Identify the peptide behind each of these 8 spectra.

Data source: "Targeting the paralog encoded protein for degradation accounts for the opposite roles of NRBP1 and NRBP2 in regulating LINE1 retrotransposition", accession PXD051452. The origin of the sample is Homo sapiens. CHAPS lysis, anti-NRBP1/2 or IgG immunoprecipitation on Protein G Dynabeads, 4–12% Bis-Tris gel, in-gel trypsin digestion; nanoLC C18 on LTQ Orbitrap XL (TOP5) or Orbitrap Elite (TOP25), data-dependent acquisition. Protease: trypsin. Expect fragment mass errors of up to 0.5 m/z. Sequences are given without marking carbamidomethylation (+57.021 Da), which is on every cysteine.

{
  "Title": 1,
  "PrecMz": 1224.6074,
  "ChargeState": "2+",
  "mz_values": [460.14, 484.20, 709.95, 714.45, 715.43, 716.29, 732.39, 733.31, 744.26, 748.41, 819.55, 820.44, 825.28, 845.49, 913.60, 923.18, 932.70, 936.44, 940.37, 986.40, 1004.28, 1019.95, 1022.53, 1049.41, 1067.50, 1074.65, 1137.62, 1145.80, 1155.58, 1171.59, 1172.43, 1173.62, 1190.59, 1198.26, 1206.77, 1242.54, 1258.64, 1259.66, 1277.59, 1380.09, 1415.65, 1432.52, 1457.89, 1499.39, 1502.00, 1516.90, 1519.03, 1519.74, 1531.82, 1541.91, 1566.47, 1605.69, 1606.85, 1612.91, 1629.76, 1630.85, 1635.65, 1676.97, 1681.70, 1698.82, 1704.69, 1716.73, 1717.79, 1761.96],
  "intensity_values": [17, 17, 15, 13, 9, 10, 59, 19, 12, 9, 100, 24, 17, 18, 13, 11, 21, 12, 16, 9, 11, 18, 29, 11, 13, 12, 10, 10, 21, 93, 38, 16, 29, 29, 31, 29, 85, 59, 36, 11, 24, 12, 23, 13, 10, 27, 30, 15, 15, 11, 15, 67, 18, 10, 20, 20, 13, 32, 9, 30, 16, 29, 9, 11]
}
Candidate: SSVDLNQVSM[Oxidation]LSPAALSPASSSQR, probability 90%
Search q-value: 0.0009 | Species: Homo sapiens
Annotated peaks: 819.55 -> y8, 1171.59 -> y12, 1258.64 -> y13, 1605.69 -> y16, 732.39 -> y7, 1259.66 -> y13 13C, 1172.43 -> y12 13C, 1277.59 -> b12, 1698.82 -> b17-H2O, 1190.59 -> b11, 1716.73 -> b17, 1516.90 -> b15, 820.44 -> y8 13C, 932.70 -> y9, 1629.76 -> b16, 1630.85 -> b16 13C, 733.31 -> y7 13C, 1606.85 -> y16 13C, 484.20 -> b5-H2O, 460.14 -> y4-NH3, 825.28 -> b8-H2O, 1704.69 -> y17, 913.60 -> b9-NH3, 714.45 -> y7-H2O, 1074.65 -> y11, 744.26 -> b7, 1049.41 -> a10, 1612.91 -> b16-NH3, 716.29 -> a7, 1137.62 -> y22^2+, 1717.79 -> b17 13C

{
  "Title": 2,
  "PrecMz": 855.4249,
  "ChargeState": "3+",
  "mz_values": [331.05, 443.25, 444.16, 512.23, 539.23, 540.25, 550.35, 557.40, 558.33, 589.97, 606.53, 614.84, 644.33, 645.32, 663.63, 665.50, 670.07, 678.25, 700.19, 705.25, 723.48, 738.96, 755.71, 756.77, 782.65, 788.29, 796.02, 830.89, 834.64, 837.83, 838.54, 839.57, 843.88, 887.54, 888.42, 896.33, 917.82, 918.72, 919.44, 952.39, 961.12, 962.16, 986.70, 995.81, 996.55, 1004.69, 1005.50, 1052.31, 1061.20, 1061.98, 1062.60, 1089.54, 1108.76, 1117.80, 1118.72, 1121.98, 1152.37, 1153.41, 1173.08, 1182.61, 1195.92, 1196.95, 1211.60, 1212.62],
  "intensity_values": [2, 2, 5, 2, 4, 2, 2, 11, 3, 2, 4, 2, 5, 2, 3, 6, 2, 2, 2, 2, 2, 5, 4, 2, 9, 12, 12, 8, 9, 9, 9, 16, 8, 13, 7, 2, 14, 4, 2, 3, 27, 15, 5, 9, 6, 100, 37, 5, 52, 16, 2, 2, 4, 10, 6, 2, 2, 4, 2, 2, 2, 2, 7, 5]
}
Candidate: SDQLLSSNENFTNKVNENELLR, probability 99%
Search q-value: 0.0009 | Species: Homo sapiens
Annotated peaks: 1004.69 -> y17^2+, 1061.20 -> y18^2+, 961.12 -> b17^2+ or y16^2+, 839.57 -> b15^2+, 917.82 -> y15^2+, 887.54 -> y7, 788.29 -> y20^3+, 796.02 -> y13^2+, 557.40 -> b5, 1117.80 -> y19^2+, 995.81 -> y17-H2O^2+ or y17-NH3^2+, 888.42 -> y7 13C, 1211.60 -> y10-NH3, 665.50 -> y11^2+, 738.96 -> y12^2+, 1212.62 -> y10-NH3 13C, 986.70 -> y8, 539.23 -> b5-H2O, 558.33 -> b5 13C, 614.84 -> y10^2+, 331.05 -> b3

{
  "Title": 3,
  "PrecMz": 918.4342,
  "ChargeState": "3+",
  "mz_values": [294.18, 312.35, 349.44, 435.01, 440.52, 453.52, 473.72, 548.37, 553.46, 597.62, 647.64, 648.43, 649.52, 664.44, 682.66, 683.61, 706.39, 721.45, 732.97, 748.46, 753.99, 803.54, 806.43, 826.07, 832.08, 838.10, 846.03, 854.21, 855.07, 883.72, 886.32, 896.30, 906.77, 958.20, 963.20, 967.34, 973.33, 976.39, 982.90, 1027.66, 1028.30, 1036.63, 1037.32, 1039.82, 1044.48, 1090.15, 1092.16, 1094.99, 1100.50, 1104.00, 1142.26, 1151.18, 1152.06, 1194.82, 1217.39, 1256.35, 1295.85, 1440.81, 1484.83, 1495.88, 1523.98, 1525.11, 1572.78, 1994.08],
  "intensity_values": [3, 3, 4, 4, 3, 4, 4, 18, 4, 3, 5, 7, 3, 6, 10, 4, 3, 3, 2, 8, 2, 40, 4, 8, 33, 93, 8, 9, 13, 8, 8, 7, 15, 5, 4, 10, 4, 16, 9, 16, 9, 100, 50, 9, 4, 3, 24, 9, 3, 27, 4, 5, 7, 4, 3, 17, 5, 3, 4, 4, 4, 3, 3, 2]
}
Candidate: ELPLTQPPSAHSSITSGSCPGTPEM[Oxidation]R, probability 99%
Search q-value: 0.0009 | Species: Homo sapiens
Annotated peaks: 1036.63 -> y20^2+, 838.10 -> y24^3+, 803.54 -> y7, 832.08 -> y24-H2O^3+, 1104.00 -> b22^2+, 548.37 -> y4, 1256.35 -> y24^2+, 976.39 -> b19^2+, 1027.66 -> y20-H2O^2+, 967.34 -> b19-H2O^2+, 682.66 -> b6, 1094.99 -> b22-H2O^2+ or b22-NH3^2+, 748.46 -> y14^2+, 648.43 -> y12^2+, 1152.06 -> b23^2+, 1295.85 -> y12, 1151.18 -> y22^2+, 683.61 -> b6 13C, 1142.26 -> y22-H2O^2+, 453.52 -> b4, 1495.88 -> y14, 1100.50 -> y21^2+, 312.35 -> a3, 706.39 -> y6, 1440.81 -> b14-H2O

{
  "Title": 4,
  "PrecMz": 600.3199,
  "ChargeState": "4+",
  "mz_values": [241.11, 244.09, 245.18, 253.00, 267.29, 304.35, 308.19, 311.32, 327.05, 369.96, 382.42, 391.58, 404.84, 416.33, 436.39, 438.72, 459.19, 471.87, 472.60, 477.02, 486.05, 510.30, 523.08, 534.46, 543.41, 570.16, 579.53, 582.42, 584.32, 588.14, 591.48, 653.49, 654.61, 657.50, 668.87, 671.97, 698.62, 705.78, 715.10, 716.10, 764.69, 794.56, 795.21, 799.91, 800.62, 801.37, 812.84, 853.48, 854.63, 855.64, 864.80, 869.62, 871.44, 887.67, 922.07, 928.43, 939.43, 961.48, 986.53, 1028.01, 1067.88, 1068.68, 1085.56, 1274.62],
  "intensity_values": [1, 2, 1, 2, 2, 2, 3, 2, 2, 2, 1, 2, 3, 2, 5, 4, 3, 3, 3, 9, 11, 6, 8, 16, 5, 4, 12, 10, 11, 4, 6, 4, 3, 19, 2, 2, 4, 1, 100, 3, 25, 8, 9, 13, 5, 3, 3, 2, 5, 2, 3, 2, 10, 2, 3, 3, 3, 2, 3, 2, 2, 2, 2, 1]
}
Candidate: QKLSVDEAVDVGLVNEELRER, probability 99%
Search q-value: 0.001 | Species: Homo sapiens
Annotated peaks: 715.10 -> y12^2+, 764.69 -> y13^2+, 657.50 -> y11^2+, 534.46 -> b10-H2O^2+, 799.91 -> y14^2+, 579.53 -> y9^2+, 486.05 -> b9^2+, 871.44 -> b8, 477.02 -> y12^3+ or b9-H2O^2+, 523.08 -> y8^2+, 543.41 -> b10^2+, 436.39 -> b8^2+, 653.49 -> b6-H2O, 928.43 -> y7-NH3, 922.07 -> y16^2+, 416.33 -> y6^2+, 1085.56 -> b10, 853.48 -> b8-H2O

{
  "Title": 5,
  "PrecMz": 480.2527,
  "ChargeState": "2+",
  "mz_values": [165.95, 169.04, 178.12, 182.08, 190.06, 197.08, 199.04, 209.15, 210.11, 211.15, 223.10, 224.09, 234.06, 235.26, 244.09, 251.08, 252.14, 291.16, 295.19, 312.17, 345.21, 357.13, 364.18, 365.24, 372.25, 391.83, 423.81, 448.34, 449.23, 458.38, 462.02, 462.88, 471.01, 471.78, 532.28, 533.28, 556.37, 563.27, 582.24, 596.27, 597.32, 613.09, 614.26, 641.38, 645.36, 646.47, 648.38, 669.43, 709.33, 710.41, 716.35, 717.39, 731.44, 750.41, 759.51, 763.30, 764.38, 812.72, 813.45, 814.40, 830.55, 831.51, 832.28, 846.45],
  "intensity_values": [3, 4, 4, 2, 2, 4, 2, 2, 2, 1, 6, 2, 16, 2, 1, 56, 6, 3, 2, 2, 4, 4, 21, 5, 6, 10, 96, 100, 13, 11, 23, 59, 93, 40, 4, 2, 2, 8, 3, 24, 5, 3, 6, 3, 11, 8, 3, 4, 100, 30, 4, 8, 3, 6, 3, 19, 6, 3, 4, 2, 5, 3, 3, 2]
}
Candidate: LHLM[Oxidation]ASSGK, probability 99%
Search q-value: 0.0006 | Species: Homo sapiens
Annotated peaks: 709.33 -> y7, 423.81 -> y8^2+, 471.01 -> precursor-H2O^2+, 251.08 -> b2, 710.41 -> y7 13C, 596.27 -> y6, 364.18 -> b3, 234.06 -> b2-NH3, 449.23 -> y5, 223.10 -> a2, 597.32 -> y6 13C, 365.24 -> b3 13C, 813.45 -> b8, 669.43 -> b6, 582.24 -> b5, 291.16 -> y3, 814.40 -> b8 13C

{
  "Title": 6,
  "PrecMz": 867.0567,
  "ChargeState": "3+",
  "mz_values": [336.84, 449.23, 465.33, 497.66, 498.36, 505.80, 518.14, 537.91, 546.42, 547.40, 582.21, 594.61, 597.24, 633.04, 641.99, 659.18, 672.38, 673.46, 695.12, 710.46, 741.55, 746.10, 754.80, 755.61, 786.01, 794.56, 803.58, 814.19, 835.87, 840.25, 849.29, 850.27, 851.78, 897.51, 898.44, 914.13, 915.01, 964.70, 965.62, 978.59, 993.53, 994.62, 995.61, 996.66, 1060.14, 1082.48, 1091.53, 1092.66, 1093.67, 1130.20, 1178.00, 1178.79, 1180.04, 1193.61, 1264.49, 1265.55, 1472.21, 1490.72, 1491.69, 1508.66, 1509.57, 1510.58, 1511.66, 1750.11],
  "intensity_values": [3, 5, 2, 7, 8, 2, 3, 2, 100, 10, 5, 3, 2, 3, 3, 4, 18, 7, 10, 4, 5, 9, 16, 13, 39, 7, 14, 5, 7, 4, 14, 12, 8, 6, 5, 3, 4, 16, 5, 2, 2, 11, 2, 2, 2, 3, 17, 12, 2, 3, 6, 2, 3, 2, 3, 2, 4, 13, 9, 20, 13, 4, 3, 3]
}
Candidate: EDPSSQEEAHTPEAPPPQPPSSER, probability 90%
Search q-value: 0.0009 | Species: Homo sapiens
Annotated peaks: 546.42 -> y10^2+, 786.01 -> y22^3+, 1508.66 -> b14, 672.38 -> y6, 1091.53 -> y10, 964.70 -> b18^2+, 754.80 -> b14^2+, 849.29 -> y16^2+, 803.58 -> b15^2+, 1490.72 -> b14-H2O, 1509.57 -> b14 13C, 1092.66 -> y10 13C, 994.62 -> y9, 695.12 -> y13^2+, 1491.69 -> b14-H2O 13C, 851.78 -> b16^2+, 673.46 -> y6 13C, 794.56 -> b15-H2O^2+, 897.51 -> y8, 1178.00 -> y22^2+, 814.19 -> y15^2+, 898.44 -> y8 13C, 449.23 -> y8^2+, 710.46 -> b13-H2O^2+, 914.13 -> y17^2+, 336.84 -> y6^2+, 1082.48 -> a10, 1193.61 -> b11-H2O, 995.61 -> y9 13C

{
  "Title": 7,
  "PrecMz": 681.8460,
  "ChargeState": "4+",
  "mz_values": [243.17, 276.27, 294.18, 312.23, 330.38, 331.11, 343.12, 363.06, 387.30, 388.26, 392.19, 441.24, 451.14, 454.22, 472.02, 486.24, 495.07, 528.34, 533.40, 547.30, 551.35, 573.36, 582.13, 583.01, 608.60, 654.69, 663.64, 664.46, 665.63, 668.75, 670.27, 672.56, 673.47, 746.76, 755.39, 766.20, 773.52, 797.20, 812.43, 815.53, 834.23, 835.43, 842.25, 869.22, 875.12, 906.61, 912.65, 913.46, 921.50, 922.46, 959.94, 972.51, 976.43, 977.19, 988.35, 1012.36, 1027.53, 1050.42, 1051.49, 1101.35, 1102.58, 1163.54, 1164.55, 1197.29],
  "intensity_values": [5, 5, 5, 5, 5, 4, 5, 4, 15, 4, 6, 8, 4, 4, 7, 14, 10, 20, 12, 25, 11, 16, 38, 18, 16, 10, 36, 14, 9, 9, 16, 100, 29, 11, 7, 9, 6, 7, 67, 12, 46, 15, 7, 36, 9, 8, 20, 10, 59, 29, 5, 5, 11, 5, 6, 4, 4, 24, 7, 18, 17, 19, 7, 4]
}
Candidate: IRNELM[Oxidation]QSLNQDSNSNFKDTLLK, probability 90%
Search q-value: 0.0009 | Species: Homo sapiens
Annotated peaks: 672.56 -> b11^2+, 812.43 -> y14^2+, 663.64 -> b11-H2O^2+, 869.22 -> y15^2+, 1050.42 -> y18^2+, 912.65 -> y16^2+, 608.60 -> b10^2+ or y16^3+, 387.30 -> b6^2+, 533.40 -> y9^2+, 976.43 -> y17^2+, 551.35 -> b9^2+, 495.07 -> b8^2+ or b4-H2O, 988.35 -> b8, 243.17 -> y2-NH3, 451.14 -> b7^2+

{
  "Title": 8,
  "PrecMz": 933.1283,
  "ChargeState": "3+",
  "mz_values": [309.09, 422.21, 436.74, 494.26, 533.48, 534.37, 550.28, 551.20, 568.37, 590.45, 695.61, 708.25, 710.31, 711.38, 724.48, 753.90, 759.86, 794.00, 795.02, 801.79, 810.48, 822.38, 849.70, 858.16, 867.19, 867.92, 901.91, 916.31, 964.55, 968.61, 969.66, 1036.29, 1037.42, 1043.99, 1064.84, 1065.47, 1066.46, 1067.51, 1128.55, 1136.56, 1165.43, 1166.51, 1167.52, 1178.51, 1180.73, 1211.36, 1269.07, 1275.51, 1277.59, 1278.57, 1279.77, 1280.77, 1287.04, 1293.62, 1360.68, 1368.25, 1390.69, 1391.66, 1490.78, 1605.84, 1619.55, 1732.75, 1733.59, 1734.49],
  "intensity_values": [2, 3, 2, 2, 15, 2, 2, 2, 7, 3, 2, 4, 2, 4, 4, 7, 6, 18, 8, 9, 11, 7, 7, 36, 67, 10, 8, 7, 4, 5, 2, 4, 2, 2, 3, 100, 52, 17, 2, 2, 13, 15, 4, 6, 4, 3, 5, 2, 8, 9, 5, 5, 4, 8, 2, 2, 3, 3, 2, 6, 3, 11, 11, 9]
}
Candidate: KPPTGPEEEQAEPGATLPPCPAALDPK, probability 90%
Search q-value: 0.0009 | Species: Homo sapiens
Annotated peaks: 1065.47 -> y10, 867.19 -> b17^2+, 1066.46 -> y10 13C, 858.16 -> b17-H2O^2+, 533.48 -> y10^2+, 1732.75 -> b17, 1733.59 -> b17 13C, 810.48 -> b16^2+, 801.79 -> b16-NH3^2+ or b16-H2O^2+, 1293.62 -> b12, 759.86 -> b15^2+, 968.61 -> y9, 711.38 -> y7, 724.48 -> b14^2+, 1619.55 -> b16, 1275.51 -> b12-H2O, 1043.99 -> b20^2+, 969.66 -> y9 13C, 550.28 -> a6